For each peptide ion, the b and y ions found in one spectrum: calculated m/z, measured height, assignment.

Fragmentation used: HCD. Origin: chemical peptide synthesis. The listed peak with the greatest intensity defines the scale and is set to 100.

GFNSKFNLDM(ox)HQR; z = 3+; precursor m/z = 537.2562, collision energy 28
175.119 = 7% "y1+" / 205.097 = 23% "b2+" / 220.622 = 5% "y3++"
294.140 = 26% "y4++" / 303.178 = 12% "y2+" / 319.140 = 5% "b3+"
351.653 = 5% "y5++" / 406.172 = 2% "b4+" / 408.195 = 5% "y6++"
440.236 = 14% "y3+" / 465.217 = 2% "y7++" / 512.248 = 2% "b9++"
538.751 = 19% "y8++" / 587.272 = 12% "y4+" / 602.798 = 19% "y9++"
646.314 = 40% "y10++" / 654.296 = 5% "b11++" / 681.336 = 5% "b6+"
702.299 = 14% "y5+" / 703.336 = 100% "y11++" / 795.378 = 9% "b7+"
815.383 = 5% "y6+" / 929.426 = 7% "y7+" / 1023.489 = 9% "b9+"
1076.494 = 7% "y8+"

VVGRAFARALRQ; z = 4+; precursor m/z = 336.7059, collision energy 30
147.076 = 3% "y1+" / 199.144 = 1% "b2+" / 303.178 = 2% "y2+"
357.722 = 2% "y6++" / 363.553 = 2% "y9+++" / 382.560 = 44% "y10+++"
415.583 = 100% "y11+++" / 431.256 = 4% "y7++" / 466.775 = 9% "y8++"
487.299 = 8% "y4+"

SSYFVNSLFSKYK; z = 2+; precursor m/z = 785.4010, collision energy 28
147.113 = 26% "y1+" / 175.071 = 6% "b2+" / 310.176 = 21% "y2+"
338.135 = 45% "b3+" / 438.271 = 8% "y3+" / 485.203 = 36% "b4+"
525.303 = 25% "y4+" / 543.303 = 5% "y9++" / 584.271 = 10% "b5+"
616.837 = 40% "y10++" / 672.372 = 29% "y5+" / 698.369 = 56% "y11++"
741.885 = 17% "y12++" / 872.488 = 33% "y7+" / 898.430 = 7% "b8+"
986.531 = 100% "y8+" / 1085.599 = 78% "y9+" / 1232.667 = 46% "y10+"
1395.731 = 10% "y11+" / 1423.689 = 14% "b12+"

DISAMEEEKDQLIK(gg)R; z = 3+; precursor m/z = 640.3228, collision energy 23
175.119 = 1% "y1+" / 229.118 = 14% "b2+" / 316.150 = 4% "b3+"
387.187 = 2% "b4+" / 417.257 = 2% "y2+" / 507.806 = 1% "y7++"
518.228 = 1% "b5+" / 530.341 = 5% "y3+" / 572.328 = 2% "y8++"
636.849 = 4% "y9++" / 638.772 = 1% "b11++" / 643.425 = 2% "y4+"
695.314 = 1% "b12++" / 701.370 = 14% "y10++" / 766.891 = 22% "y11++"
771.484 = 1% "y5+" / 802.409 = 17% "y12++" / 845.925 = 100% "y13++"
886.510 = 1% "y6+"

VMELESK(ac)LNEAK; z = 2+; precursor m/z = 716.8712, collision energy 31
147.113 = 15% "y1+" / 218.150 = 13% "y2+" / 231.116 = 69% "b2+"
347.193 = 9% "y3+" / 360.159 = 53% "b3+" / 461.235 = 37% "y4+"
473.243 = 7% "b4+" / 537.295 = 7% "y9++" / 574.320 = 40% "y5+"
602.285 = 2% "b5+" / 744.425 = 21% "y6+" / 831.457 = 84% "y7+"
960.500 = 100% "y8+" / 1073.584 = 72% "y9+" / 1202.626 = 84% "y10+"
1333.667 = 13% "y11+"

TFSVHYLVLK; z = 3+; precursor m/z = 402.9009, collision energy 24
147.113 = 15% "y1+" / 249.123 = 12% "b2+" / 260.197 = 10% "y2+"
359.265 = 4% "y3+" / 368.177 = 1% "b6++" / 386.739 = 49% "y6++"
436.274 = 10% "y7++" / 472.349 = 6% "y4+" / 479.790 = 100% "y8++"
553.324 = 59% "y9++" / 572.283 = 2% "b5+" / 635.413 = 19% "y5+"
772.472 = 20% "y6+" / 848.430 = 2% "b7+" / 871.540 = 2% "y7+"
947.499 = 2% "b8+"

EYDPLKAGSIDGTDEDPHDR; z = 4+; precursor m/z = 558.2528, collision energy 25
175.119 = 3% "y1+" / 262.632 = 43% "y4++" / 290.146 = 6% "y2+"
293.113 = 2% "b2+" / 384.667 = 3% "y6++" / 408.140 = 2% "b3+"
423.850 = 3% "y11+++" / 442.181 = 20% "y7++" / 492.704 = 14% "y8++"
521.215 = 58% "y9++" / 524.258 = 36% "y4+" / 538.245 = 15% "y15+++"
575.939 = 7% "y16+++" / 578.729 = 100% "y10++" / 608.290 = 88% "y17+++"
635.271 = 10% "y11++" / 639.284 = 12% "y5+" / 646.633 = 54% "y18+++"
707.297 = 3% "y13++" / 742.816 = 12% "y14++" / 768.327 = 7% "y6+"
806.864 = 2% "y15++" / 883.354 = 13% "y7+"

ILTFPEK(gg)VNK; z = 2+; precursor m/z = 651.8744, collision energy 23
147.113 = 3% "y1+" / 227.175 = 35% "b2+" / 261.156 = 6% "y2+"
328.223 = 23% "b3+" / 360.224 = 2% "y3+" / 414.732 = 20% "y6++"
475.292 = 8% "b4+" / 488.267 = 11% "y7++" / 538.790 = 39% "y8++"
595.332 = 16% "y9++" / 602.362 = 4% "y4+" / 731.405 = 3% "y5+"
828.457 = 100% "y6+" / 943.525 = 2% "b7+" / 975.526 = 29% "y7+"
1042.593 = 4% "b8+" / 1076.573 = 66% "y8+" / 1156.636 = 2% "b9+"
1189.658 = 3% "y9+"

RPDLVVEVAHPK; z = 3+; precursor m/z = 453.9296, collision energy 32
147.113 = 5% "y1+" / 244.166 = 35% "y2+" / 254.161 = 4% "b2+"
276.169 = 2% "y5++" / 291.174 = 2% "b5++" / 369.188 = 46% "b3+"
381.224 = 11% "y3+" / 390.224 = 2% "y7++" / 405.229 = 2% "b7++"
452.262 = 19% "y4+" / 482.272 = 100% "b4+" / 551.330 = 32% "y5+"
581.341 = 99% "b5+" / 680.373 = 54% "y6+" / 779.441 = 21% "y7+"
809.452 = 17% "b7+" / 979.557 = 3% "b9+"

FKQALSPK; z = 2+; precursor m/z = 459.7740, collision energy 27
147.113 = 3% "y1+" / 244.166 = 20% "y2+" / 276.171 = 30% "b2+"
331.198 = 15% "y3+" / 386.240 = 31% "y7++" / 404.229 = 11% "b3+"
444.282 = 6% "y4+" / 475.266 = 2% "b4+" / 515.319 = 24% "y5+"
588.350 = 5% "b5+" / 643.377 = 100% "y6+" / 675.382 = 7% "b6+"
771.472 = 6% "y7+"

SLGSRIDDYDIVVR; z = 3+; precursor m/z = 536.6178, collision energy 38
175.119 = 39% "y1+" / 201.123 = 21% "b2+" / 274.187 = 13% "y2+"
373.256 = 30% "y3+" / 486.340 = 52% "y4+" / 501.278 = 2% "b5+"
601.367 = 19% "y5+" / 632.338 = 2% "y10++" / 675.854 = 4% "y11++"
704.365 = 100% "y12++" / 729.389 = 2% "b7+" / 760.907 = 5% "y13++"
764.430 = 17% "y6+" / 844.416 = 12% "b8+" / 879.457 = 8% "y7+"
994.484 = 9% "y8+" / 1107.568 = 7% "y9+" / 1122.506 = 7% "b10+"

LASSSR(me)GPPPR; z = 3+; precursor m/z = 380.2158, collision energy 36
175.119 = 33% "y1+" / 185.128 = 14% "b2+" / 233.642 = 4% "y4++"
272.172 = 9% "y2+" / 347.211 = 3% "y6++" / 369.224 = 13% "y3+"
390.727 = 5% "y7++" / 434.243 = 13% "y8++" / 466.277 = 38% "y4+"
477.759 = 93% "y9++" / 482.764 = 1% "b10++" / 513.278 = 100% "y10++"
523.299 = 78% "y5+"

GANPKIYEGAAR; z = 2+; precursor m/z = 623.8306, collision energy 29
374.215 = 2% "y4+" / 502.780 = 1% "y9++" / 503.257 = 2% "y5+"
559.801 = 100% "y10++" / 595.320 = 1% "y11++" / 666.321 = 8% "y6+"
779.405 = 9% "y7+" / 1118.595 = 2% "y10+"